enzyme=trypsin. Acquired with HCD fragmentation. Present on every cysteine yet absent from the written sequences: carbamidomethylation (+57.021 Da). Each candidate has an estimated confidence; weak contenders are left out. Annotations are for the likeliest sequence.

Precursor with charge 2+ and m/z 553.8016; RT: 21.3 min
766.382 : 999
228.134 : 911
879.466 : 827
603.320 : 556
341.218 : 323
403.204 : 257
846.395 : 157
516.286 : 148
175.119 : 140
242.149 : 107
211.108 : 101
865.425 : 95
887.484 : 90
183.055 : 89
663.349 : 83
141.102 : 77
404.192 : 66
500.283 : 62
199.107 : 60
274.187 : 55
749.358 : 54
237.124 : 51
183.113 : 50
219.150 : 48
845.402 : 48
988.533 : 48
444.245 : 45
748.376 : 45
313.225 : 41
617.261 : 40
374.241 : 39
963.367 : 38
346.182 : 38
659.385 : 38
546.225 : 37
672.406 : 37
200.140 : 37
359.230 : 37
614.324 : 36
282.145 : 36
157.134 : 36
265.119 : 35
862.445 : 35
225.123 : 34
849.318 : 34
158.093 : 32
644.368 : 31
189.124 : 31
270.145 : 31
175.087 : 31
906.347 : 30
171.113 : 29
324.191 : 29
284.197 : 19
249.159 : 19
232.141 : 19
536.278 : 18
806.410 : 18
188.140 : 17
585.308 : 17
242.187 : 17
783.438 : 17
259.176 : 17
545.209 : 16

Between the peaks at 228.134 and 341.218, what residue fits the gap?
Observed difference: 113.084. Matching residue: leucine or isoleucine (L/I). Residue mass: 113.084.

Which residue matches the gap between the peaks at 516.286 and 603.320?
Subtraction gives 87.034, which matches the residue mass of serine (S) (87.032).

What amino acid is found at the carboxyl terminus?
Arginine, symbol R.

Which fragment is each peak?
175.119 (y(1)); 232.141 (y(2)); 346.182 (y(3)); 403.204 (y(4)); 516.286 (y(5)); 603.320 (y(6)); 766.382 (y(7)); 879.466 (y(8)); 228.134 (b(2)); 341.218 (b(3)); 158.093 (y(1)-NH3); 585.308 (y(6)-H2O); 748.376 (y(7)-H2O); 749.358 (y(7)-NH3); 862.445 (y(8)-NH3); 211.108 (b(2)-NH3); 324.191 (b(3)-NH3); 200.140 (a(2)); 313.225 (a(3)); 171.113 (internal-LG); 242.187 (internal-KL)

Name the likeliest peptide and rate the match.
  [Acetyl]-GKLYSLGNGR	firm, 99%